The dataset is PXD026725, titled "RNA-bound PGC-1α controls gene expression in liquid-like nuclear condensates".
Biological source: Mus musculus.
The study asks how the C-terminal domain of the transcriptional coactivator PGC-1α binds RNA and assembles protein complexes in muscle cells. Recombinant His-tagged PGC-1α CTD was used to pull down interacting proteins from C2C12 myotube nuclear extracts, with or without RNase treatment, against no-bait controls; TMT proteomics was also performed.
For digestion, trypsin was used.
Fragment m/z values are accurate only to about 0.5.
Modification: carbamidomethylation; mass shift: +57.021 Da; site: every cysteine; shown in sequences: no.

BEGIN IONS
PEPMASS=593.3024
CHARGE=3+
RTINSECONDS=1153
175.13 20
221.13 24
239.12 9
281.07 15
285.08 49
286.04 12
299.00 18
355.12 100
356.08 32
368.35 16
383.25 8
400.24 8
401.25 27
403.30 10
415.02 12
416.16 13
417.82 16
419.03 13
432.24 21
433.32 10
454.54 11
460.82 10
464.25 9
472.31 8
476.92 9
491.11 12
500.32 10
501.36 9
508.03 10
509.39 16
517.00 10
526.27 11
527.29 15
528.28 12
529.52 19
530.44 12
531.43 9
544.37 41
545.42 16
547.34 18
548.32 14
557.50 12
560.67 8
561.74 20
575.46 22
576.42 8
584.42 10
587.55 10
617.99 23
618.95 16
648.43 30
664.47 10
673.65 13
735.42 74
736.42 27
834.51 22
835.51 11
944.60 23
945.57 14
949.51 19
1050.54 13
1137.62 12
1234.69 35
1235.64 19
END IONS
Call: KLSSQPSTDVSTDKER
Est. probability: 0.99
Other contenders: n/a
Protein: Biorientation of chromosomes in cell division protein 1-like 1 (Bod1l, E9Q6J5)
Position in protein: 234-249
Stretches of unproven order: K1-Q5, K14-E15
Ions assigned: 175.13 -> y1 | 368.35 -> y6++ | 417.82 -> y7++ | 432.24 -> y3 | 527.29 -> b5-NH3 | 544.37 -> b5 | 545.42 -> b5 iso1 | 547.34 -> y4 | 587.55 -> p-H2O+++ | 617.99 -> y11++ | 648.43 -> y5 | 735.42 -> y6 | 736.42 -> y6 iso1 | 834.51 -> y7 | 835.51 -> y7 iso1 | 944.60 -> b9 | 945.57 -> b9 iso1 | 949.51 -> y8 | 1050.54 -> y9 | 1137.62 -> y10 | 1234.69 -> y11 | 1235.64 -> y11 iso1